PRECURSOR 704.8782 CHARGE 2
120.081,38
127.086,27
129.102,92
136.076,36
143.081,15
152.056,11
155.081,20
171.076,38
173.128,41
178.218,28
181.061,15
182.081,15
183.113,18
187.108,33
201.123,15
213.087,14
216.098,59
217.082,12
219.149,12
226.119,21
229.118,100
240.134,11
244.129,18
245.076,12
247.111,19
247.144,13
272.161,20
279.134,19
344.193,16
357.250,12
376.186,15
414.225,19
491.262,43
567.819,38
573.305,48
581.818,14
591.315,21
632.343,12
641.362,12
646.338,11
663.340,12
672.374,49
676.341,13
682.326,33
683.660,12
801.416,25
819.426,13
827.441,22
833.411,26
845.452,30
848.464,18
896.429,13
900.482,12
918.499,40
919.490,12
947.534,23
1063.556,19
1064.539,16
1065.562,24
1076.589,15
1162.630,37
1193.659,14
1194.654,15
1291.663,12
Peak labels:
y8: 918.499
y9: 1065.562
y10: 1193.659
b2: 216.098
b3: 344.193
b4: 491.262
b9: 1063.556
b10: 1162.630
b10++: 581.818
b11: 1291.663
b11++: 646.338
y2-H2O: 229.118
y8-H2O: 900.482
b10-NH3++: 573.305
int(EFV): 376.186
int(PKAEFV): 672.374
imm(F): 120.081
y10 isotope: 1194.654
Matches: {"SQKFPKAEFVEV": "probable", "SQKFPKEAFVEV": "outside chance"}
The order of two neighbouring residues is in doubt.
PTMs: none; Theoretical neutral mass: 1407.7398 Da; Precursor error: +1.4 ppm; Share of listed intensity explained: 37%; Cleavages seen: 6 of 11; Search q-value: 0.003; Species: Bos taurus; Precursor neutral mass: 1407.742 Da; Order not fixed by the main ion series: S1-Q2, P5-F9

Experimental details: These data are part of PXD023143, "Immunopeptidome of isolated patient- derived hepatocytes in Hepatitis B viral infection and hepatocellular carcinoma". In terms of species, the sample is from Homo sapiens. Sample conditions: extract: HLA-I bound peptides (immunoprecipitation). No enzymatic digestion preceded the measurement of these peptides. Fragmentation was carried out by HCD, with Orbitrap Fusion Lumos as the instrument.